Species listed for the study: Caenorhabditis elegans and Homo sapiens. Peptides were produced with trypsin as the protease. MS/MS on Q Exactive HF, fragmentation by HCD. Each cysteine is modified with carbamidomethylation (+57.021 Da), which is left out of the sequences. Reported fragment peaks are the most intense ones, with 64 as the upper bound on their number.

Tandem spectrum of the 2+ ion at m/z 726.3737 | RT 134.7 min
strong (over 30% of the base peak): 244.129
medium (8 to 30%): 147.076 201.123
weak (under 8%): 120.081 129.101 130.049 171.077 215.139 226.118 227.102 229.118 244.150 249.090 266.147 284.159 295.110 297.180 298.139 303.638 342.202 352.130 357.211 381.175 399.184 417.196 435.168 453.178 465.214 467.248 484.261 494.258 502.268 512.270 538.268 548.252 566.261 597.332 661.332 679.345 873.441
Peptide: DLSTLLTM(+15.99)FGLPQ, probability 90%
Modifications: oxidation on M8 | Monoisotopic mass: 1450.7378 Da | Bond coverage: 5 of 12 | Source protein: Peroxisomal targeting signal 1 receptor (PEX5, P50542) | Protein positions: 627-639 | Species: Homo sapiens | Order not fixed by the main ion series: D1-L2, S3-T4, L5-G10
Peak assignments: y1 147.076, y2 244.129, y3 357.211, b2 229.118, b4 417.196, y1-NH3 130.049, y2-H2O 226.118, y2-NH3 227.102, b3-H2O 298.139, b4-H2O 399.184, b5-H2O 512.270, b8-H2O 873.441, a2 201.123, internal-TL 215.139, internal-TM(+15.99) 249.090, internal-M(+15.99)F 295.110, internal-M(+15.99)FG 352.130, internal-TM(+15.99)FG 453.178, internal-M(+15.99)FGL 465.214, F immonium 120.081